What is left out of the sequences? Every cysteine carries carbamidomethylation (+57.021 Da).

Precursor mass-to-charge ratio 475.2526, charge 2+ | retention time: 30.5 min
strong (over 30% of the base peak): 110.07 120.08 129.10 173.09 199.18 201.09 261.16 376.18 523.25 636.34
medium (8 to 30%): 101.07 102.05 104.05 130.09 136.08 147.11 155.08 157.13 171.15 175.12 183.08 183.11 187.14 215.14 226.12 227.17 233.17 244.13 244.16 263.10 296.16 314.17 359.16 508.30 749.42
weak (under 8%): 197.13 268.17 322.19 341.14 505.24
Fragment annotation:
147.11 y1
261.16 y2
376.18 y3
523.25 y4
636.34 y5
749.42 y6
201.09 b2
314.17 b3
129.10 y1-H2O
130.09 y1-NH3
244.13 y2-NH3
359.16 y3-NH3
505.24 y4-H2O
183.08 b2-H2O
296.16 b3-H2O
102.05 a1
173.09 a2
199.18 internal-LI-CO
227.17 internal-LI
263.10 internal-FD
120.08 imm F
Potential peptides:
- EALIFDNK (very high)
Modified residues: none
Formula: C43H68N10O14
Monoisotopic mass: 948.4916 Da
Precursor error: -1.1 ppm
Matched intensity: 71%
Measured neutral mass: 948.491 Da
Cleavage: one end was not made by the enzyme
Order not shown by the fragments: E1-A2

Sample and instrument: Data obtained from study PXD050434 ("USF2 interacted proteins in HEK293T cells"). Sample source (organism): Homo sapiens. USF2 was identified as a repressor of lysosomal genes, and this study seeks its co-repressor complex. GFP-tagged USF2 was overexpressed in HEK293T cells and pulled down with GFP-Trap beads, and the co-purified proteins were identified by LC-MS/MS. Recorded for this sample: strain: HEK293T; material: cells; genotype: overexpression of GFP-USF2; treatment: GFP-Trap pull-down (bait GFP-USF2); extract: GFP-Trap eluate. Digestion: trypsin. Instrument: Orbitrap Exploris 240 (fragmentation by HCD).